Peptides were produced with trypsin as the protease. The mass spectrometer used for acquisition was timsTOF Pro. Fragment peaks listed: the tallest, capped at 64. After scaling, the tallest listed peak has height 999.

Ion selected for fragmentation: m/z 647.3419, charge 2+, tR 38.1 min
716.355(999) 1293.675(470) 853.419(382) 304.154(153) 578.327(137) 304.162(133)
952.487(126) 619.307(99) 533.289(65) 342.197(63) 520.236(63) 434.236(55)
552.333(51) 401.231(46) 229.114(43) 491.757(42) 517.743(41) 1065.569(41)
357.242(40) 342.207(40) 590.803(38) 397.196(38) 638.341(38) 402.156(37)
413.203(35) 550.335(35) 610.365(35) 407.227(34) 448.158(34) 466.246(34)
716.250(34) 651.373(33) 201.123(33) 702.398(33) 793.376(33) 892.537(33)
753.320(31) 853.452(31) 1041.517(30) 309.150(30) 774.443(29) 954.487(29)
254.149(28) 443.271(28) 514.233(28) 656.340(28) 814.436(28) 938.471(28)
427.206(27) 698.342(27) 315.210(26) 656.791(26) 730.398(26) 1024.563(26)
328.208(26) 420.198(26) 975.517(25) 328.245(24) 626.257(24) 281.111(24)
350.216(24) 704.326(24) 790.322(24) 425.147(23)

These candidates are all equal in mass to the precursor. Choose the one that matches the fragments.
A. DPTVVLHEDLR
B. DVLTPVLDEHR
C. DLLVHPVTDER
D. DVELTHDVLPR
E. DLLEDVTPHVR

Pick C, DLLVHPVTDER. The b and y ions that match come to 1 for A, 1 for B, 13 for C, 0 for D and 5 for E.

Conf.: secure
Marked peaks: 304.162: y2 | 520.236: y4 | 619.307: y5 | 716.355: y6 | 853.419: y7 | 427.206: y7^2 | 952.487: y8 | 1065.569: y9 | 533.289: y9^2 | 229.114: b2 | 342.207: b3 | 578.327: b5 | 774.443: b7 | 402.156: y3-17 | 698.342: y6-18 | 201.123: a2 | 550.335: a5 | 638.341: parent-18^2 | 1293.675: parent | 413.203: int. PVTD